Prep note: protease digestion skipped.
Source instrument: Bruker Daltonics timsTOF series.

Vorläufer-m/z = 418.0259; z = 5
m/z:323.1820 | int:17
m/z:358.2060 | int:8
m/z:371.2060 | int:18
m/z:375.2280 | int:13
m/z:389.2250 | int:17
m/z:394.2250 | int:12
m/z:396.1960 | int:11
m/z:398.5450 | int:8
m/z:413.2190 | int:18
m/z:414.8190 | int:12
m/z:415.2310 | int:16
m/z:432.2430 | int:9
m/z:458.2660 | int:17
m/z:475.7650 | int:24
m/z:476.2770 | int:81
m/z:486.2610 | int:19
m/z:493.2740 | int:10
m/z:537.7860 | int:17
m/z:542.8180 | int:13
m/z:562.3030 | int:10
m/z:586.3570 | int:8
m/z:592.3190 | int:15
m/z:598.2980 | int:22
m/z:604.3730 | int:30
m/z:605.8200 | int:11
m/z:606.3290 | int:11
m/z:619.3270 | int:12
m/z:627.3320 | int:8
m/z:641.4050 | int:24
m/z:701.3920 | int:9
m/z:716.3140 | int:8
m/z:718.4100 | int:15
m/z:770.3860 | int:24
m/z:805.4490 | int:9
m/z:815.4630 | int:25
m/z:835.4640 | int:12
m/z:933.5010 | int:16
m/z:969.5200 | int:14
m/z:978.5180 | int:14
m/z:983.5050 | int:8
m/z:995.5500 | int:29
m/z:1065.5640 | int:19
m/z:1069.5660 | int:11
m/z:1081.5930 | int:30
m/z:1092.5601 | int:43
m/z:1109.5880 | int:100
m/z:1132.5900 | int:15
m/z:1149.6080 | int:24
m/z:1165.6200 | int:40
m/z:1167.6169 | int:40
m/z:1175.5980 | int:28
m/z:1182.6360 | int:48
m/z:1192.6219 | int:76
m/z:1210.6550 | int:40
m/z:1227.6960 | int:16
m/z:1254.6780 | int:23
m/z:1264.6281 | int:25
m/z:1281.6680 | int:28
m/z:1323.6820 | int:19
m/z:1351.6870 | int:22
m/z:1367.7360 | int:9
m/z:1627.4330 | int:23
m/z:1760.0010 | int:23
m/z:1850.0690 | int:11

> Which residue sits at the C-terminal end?
The residue is serine (S).

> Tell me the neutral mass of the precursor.
2085.093 Da, i.e. (m/z − 1.00728) × 5.

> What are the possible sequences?
YRRRLSYNTASNKTRLS
Conf.: 99%

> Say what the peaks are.
375.2280	y_3 +RLS
604.3730	y_5 +KT
718.4100	y_6 +N
805.4490	y_7 +S
476.2770	b_3 +YRR
995.5500	b_7
1109.5880	b_8 +N
1210.6550	b_9 +T
605.8200	b_9(2+)
1281.6680	b_10 +A
358.2060	y_3-17
586.3570	y_5-18
701.3920	y_6-17
394.2250	y_7-18(2+)
537.7860	y_10-17(2+)
1323.6820	y_12-18
458.2660	b_3-18
815.4630	b_6-17
978.5180	b_7-17
1092.5601	b_8-17
1192.6219	b_9-18
1264.6281	b_10-17
1351.6870	b_11-17
1081.5930	a_8
1182.6360	a_9
606.3290	b_9(2+) iso1

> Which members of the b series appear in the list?
b3, b7, b8, b9 and b10.

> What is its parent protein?
Large ribosomal subunit protein eL34 (RPL34, P49207), residues 7 to 23.

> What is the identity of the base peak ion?
The m/z 1109.5880 peak is b_8, meaning the first 8 residues (YRRRLSYN), charge 1+.

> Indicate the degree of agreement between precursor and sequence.
A theoretical m/z of 418.0311 puts the error at -12.5 ppm.